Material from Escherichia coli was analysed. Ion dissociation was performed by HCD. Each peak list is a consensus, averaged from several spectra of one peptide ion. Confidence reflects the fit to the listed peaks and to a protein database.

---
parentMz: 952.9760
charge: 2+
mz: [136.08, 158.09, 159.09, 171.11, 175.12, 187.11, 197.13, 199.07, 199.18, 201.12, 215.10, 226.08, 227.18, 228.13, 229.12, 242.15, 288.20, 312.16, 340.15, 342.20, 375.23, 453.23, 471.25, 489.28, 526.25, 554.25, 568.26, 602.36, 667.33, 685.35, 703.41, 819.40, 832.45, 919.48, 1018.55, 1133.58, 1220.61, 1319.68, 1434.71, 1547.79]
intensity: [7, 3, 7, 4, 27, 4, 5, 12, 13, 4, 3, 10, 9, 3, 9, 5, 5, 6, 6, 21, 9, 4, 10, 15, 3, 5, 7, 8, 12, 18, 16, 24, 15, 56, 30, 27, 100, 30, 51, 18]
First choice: N[+0.9840]ELLDVSDVSETINSIR - 0.98
Mods: deamidation on N1; Chemical formula: C79H133N21O33; Explained intensity: 83%; Bonds covered: 14 of 16; Protein match: Protein translocase subunit SecA (secA, P10408); Stretches of unproven order: N1-L3
Assignments: y1-NH3+ (158.09) | y1+ (175.12) | internal VS (187.11) | internal LL-CO (199.18) | internal SI (201.12) | internal DV (215.10) | internal LL (227.18) | internal IN (228.13) | internal LD (229.12) | y2+ (288.20) | b3-H2O+ (340.15) | internal LLD (342.20) | y3+ (375.23) | b4-H2O+ (453.23) | b4+ (471.25) | y4+ (489.28) | b5-H2O+ (568.26) | y5+ (602.36) | b6-H2O+ (667.33) | y6+ (703.41) | y7+ (832.45) | y8+ (919.48) | y9+ (1018.55) | y10+ (1133.58) | y11+ (1220.61) | y12+ (1319.68) | y13+ (1434.71) | y14+ (1547.79)